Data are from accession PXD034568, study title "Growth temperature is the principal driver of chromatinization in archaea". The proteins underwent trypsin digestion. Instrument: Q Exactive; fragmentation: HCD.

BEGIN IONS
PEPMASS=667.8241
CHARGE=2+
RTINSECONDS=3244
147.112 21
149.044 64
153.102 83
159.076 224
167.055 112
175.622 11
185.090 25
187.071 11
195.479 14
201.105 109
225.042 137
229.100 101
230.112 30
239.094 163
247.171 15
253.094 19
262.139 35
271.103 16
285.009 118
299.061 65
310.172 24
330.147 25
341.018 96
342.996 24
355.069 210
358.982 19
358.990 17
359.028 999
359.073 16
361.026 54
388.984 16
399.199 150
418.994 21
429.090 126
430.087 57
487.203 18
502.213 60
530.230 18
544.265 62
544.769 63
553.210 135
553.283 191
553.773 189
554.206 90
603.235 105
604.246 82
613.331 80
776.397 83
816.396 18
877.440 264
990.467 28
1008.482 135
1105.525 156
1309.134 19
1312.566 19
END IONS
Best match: TGAPMTYTIHDK (prob. 99%)
PTMs: none | Chemical formula: C58H91N15O19S | Theoretical neutral mass: 1333.6336 Da | Precursor mass error: +0.0 ppm | Bonds covered: 9 of 11 | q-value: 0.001 | Residues the ladder does not order: T1-G2, T8-I9
Peak annotations: 147.112 y1+, 159.076 b2+, 230.112 b3+, 262.139 y2+, 330.147 int. PMT, 399.199 y3+, 544.265 y9-H2O++, 544.769 y9-H2O++ 13C, 613.331 y5+, 776.397 y6+, 877.440 y7+, 990.467 y8-H2O+, 1008.482 y8+, 1105.525 y9+